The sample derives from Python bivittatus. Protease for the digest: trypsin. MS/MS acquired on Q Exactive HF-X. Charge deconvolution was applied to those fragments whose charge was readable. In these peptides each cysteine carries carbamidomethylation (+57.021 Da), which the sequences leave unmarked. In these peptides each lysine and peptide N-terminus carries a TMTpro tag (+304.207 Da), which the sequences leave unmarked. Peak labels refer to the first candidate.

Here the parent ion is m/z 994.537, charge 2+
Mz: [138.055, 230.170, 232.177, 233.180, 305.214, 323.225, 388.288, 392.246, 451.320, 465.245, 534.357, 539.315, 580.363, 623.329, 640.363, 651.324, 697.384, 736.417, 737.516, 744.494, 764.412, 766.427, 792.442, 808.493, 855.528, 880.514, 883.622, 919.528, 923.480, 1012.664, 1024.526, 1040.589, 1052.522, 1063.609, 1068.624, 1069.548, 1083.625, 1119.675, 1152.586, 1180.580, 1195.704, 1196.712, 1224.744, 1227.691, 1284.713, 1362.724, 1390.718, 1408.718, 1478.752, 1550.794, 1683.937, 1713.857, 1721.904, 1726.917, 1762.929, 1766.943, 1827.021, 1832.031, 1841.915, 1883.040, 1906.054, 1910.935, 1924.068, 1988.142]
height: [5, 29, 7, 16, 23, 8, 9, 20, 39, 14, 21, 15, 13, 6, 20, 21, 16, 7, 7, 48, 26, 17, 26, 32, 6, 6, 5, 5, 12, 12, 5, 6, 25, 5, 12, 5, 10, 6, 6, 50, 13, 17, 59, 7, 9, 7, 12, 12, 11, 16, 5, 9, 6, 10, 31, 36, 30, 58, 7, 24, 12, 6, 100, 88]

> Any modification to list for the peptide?
Yes, it has oxidation on M11.

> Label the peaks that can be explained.
451.32: y1 +K; 808.49: y4 +PIM[Oxidation]; 392.25: b1 +S; 539.32: b2 +F; 640.36: b3 +T; 697.38: b4 +G; 923.48: b6 +PE; 1052.52: b7 +E; 1180.58: b8 +Q; 1390.72: b10 +PI; 534.36: y2-64; 744.49: y4-64; 919.53: y5-17; 1227.69: y8-64; 1284.71: y9-64; 1024.53: a7; 1152.59: a8; 1362.72: a10; 305.21: whole tag

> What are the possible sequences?
SFTGPEEQPIM[Oxidation]K [very strong, 98%]

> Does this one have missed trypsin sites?
The peptide contains none.